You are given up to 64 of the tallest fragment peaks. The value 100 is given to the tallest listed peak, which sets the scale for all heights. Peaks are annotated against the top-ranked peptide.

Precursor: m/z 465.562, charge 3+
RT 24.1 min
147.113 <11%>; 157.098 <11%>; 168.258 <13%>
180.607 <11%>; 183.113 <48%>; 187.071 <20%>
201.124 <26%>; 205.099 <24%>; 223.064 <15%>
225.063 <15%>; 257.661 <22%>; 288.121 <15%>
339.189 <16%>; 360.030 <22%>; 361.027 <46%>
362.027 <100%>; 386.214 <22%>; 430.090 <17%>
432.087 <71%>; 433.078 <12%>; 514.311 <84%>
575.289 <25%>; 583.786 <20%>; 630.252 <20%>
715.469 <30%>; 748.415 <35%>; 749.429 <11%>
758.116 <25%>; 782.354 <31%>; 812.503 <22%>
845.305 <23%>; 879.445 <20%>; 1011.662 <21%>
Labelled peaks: 147.113 = y1, 514.311 = y4, 257.661 = y4++, 339.189 = y5++, 748.415 = y6, 879.445 = y7, 583.786 = y10++, 201.124 = a2, 288.121 = internal GET
Top hit: EVGETMAYPNRK (prob. 99%)
Molecular formula: C59H95N17O20S
Matched intensity: 28%
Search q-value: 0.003
Source protein: Histone deacetylase complex subunit SAP18 (At2g45640, O64644)
Species: Arabidopsis thaliana
Residues the ladder does not order: E1-V2, G3-T5, P9-R11

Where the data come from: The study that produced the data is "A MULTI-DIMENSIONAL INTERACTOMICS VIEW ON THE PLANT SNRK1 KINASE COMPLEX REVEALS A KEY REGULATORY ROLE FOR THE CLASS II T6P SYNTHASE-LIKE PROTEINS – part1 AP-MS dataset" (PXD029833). The analysed material came from Arabidopsis thaliana. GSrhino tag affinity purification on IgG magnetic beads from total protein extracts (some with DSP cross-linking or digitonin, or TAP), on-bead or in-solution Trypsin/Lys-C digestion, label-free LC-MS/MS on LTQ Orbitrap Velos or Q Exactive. The proteins underwent trypsin digestion.